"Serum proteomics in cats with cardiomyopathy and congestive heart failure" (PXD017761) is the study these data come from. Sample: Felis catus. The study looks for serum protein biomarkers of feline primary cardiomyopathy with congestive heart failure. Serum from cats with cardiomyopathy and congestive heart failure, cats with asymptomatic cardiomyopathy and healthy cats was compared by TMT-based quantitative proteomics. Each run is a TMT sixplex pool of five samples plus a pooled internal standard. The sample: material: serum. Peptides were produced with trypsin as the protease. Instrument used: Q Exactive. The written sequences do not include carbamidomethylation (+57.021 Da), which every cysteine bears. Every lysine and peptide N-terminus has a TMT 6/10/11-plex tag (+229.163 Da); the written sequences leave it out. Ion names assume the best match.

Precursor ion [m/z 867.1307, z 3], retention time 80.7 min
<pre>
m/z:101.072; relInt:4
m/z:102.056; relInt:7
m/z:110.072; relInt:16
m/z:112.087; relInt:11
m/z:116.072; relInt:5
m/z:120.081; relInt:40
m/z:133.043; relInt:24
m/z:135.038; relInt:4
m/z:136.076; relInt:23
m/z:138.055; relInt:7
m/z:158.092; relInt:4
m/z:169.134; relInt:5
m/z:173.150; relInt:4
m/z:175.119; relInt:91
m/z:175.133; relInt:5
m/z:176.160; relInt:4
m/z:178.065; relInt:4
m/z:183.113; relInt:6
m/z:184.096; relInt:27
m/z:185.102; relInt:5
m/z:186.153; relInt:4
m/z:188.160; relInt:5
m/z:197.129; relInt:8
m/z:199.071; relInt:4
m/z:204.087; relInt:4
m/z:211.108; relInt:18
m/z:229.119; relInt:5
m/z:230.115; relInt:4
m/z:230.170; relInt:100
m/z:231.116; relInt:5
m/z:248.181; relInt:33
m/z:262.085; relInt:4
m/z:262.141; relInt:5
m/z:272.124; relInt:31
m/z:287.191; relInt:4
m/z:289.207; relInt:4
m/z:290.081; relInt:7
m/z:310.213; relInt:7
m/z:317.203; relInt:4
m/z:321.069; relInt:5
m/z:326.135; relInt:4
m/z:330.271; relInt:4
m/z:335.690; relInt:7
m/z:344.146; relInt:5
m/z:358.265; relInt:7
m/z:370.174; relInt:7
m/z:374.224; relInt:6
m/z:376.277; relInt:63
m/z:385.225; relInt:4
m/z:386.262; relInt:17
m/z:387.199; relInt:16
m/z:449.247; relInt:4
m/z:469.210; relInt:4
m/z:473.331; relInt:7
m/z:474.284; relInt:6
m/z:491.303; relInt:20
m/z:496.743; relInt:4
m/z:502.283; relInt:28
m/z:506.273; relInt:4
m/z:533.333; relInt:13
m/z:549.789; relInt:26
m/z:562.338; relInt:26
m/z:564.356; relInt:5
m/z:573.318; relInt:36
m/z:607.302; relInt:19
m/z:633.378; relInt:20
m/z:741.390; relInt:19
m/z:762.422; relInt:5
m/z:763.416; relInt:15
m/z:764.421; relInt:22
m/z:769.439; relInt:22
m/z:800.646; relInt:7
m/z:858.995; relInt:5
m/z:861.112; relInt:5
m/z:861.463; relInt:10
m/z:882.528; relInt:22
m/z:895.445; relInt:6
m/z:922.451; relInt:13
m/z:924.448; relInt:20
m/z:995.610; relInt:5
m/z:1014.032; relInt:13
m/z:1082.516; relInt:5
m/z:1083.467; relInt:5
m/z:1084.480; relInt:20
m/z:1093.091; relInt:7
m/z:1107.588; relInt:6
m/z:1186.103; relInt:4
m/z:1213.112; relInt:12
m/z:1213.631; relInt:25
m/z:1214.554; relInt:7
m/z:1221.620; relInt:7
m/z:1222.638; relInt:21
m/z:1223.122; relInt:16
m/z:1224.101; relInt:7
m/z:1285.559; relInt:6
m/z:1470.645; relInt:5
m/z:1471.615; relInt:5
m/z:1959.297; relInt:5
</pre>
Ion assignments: 175.119 = y1+ +R, 387.199 = y3+ +PD, 741.390 = y7+, 449.247 = y8++ +R, 506.273 = y9++ +N, 549.789 = y10++ +S, 607.302 = y11++ +D, 1014.032 = y18++, 317.203 = b1+ +S, 374.224 = b2+ +G, 502.283 = b3+ +Q, 573.318 = b4+ +A, 769.439 = b6+ +PV, 882.528 = b7+ +L, 995.610 = b8+ +I, 158.092 = y1-NH3+, 370.174 = y3-NH3+, 289.207 = a1+, 474.284 = a3+, 861.463 = precursor-NH3+++, 310.213 = internal PVL, 101.072 = Imm-Q, 112.087 = Imm-R-NH3, 136.076 = Imm-Y, 230.170 = tag ion
ID: SGQAPVLIIYDDSNRPSGIPDR - very strong, 99%
Molecular formula: C110[13C]4H184N31[15N]O37
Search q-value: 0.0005
Protein: Ig-like domain-containing protein (A0ABI7ZW30)
Location: 82-103
Precursor neutral mass: 2598.370 Da
Residues whose order the peaks leave open: P5-V6, I9-D11, P16-I19, P20-D21